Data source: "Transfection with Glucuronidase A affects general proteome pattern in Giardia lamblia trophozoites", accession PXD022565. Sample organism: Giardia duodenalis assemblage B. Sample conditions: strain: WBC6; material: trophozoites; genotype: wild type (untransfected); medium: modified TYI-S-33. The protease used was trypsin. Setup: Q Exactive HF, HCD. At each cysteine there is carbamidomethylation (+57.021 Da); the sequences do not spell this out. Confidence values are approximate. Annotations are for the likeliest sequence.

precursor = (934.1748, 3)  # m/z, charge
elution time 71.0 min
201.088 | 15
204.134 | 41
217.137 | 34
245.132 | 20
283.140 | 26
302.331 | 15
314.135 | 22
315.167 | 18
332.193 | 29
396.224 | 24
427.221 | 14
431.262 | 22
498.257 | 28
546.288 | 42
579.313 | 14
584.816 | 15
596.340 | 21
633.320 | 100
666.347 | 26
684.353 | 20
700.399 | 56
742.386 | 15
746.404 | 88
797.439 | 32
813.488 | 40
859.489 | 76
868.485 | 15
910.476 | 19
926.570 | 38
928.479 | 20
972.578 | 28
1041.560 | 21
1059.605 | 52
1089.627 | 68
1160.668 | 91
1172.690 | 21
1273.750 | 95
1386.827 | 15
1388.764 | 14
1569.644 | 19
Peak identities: 204.134 = y2, 332.193 = y3, 431.262 = y4, 546.288 = y5, 633.320 = y6, 746.404 = y7, 859.489 = y8, 972.578 = y9, 1059.605 = y10, 1172.690 = y11, 1388.764 = y13, 245.132 = b2, 742.386 = b7, 928.479 = b9, 1041.560 = b10, 315.167 = y3-NH3, 910.476 = b9-H2O, 217.137 = a2, 314.135 = PTD internal, 427.221 = PTDL internal, 498.257 = PTDLA internal
Suggested sequence: LMPTDLASVIAAQTSELSLILSDVQGK
P(correct): 0.99
Chemical formula: C122H210N30O42S; Explained intensity: 53%; Bonds covered: 15 of 26; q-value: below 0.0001; Neutral mass: 2799.503 Da; Order taken from the database: L1-M2, P3-A7, S8-V9, A11-T14, S15-E16, G26-K27
Probable co-eluting peptide: ISPANILAYLLPVLTDR, 2+, precursor 935.05. Ions: 596.340 = b6, 700.399 = y6, 813.488 = y7, 926.570 = y8, 1089.627 = y9, 1160.668 = y10, 1273.750 = y11, 1386.827 = y12